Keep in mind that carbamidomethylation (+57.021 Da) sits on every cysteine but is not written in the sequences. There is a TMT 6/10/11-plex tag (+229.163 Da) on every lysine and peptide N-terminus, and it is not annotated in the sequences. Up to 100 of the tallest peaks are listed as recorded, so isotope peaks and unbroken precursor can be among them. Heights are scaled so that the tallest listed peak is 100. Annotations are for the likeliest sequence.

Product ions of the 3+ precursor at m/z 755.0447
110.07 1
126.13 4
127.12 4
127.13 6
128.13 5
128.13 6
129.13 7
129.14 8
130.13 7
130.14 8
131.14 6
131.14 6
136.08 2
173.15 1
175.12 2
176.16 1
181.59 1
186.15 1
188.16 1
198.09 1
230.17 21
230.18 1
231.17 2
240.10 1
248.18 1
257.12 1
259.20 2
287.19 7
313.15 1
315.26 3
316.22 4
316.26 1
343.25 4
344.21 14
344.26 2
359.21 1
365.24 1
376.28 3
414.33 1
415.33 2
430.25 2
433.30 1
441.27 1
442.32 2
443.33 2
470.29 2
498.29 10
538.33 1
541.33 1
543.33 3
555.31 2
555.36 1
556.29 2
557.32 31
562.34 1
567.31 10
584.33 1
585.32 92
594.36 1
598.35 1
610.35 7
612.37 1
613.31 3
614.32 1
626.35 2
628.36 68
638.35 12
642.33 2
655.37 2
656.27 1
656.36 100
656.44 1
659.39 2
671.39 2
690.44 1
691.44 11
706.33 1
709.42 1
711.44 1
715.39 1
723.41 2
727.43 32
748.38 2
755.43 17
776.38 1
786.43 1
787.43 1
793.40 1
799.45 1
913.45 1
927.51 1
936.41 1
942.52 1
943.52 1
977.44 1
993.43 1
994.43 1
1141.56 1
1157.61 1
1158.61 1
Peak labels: 585.32 (a4+); 230.17 (cleaved tag); 344.21 (b1+); 130.14 (reporter); 129.14 (reporter); 129.13 (reporter); 130.13 (reporter); 131.14 (reporter); 131.14 (reporter); 128.13 (reporter); 127.13 (reporter); 128.13 (reporter); 127.12 (reporter); 126.13 (reporter); 316.22 (a1+); 613.31 (b4+); 231.17 (cleaved tag iso1); 136.08 (Y immonium); 175.12 (y1+); 556.29 (b3+); 748.38 (a5+); 441.27 (b2+); 786.43 (y7+); 993.43 (b7+); 994.43 (b7+ iso1); 555.36 (y5+); 776.38 (b5+); 614.32 (b4+ iso1); 787.43 (y7+ iso1); 1158.61 (y12+ iso1); 715.39 (y6+); 936.41 (b6+); 943.52 (y9+ iso1); 942.52 (y9+); 538.33 (y5-NH3+); 1157.61 (y12+)
ID: NPDGYCGLGGTGVACPLGIR
Estimated confidence: 0.90
Modified residues: only the fixed ones
Theoretical neutral mass: 2262.1088 Da
Mass error: +1.5 ppm
Cleavages seen: 13 of 19
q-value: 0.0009
Order not shown by the fragments: G9-T11, G12-V13, P16-I19
Likely co-fragmented peptide: M[Oxidation]DVDVGDIDIECPEGK (3+), giving 376.28 (y1+); 433.30 (y2+); 562.34 (y3+); 659.39 (y4+); 706.33 (b4+); 977.44 (b7+)

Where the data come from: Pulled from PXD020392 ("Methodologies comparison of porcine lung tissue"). Sample from Sus scrofa domesticus. Experimental condition: material: lung tissue; tmt mix: control and hydrogen sulfide inhalation lung samples; fraction: fraction 4. Digested with trypsin. Fragmentation was carried out by HCD, with Orbitrap Fusion Lumos as the instrument.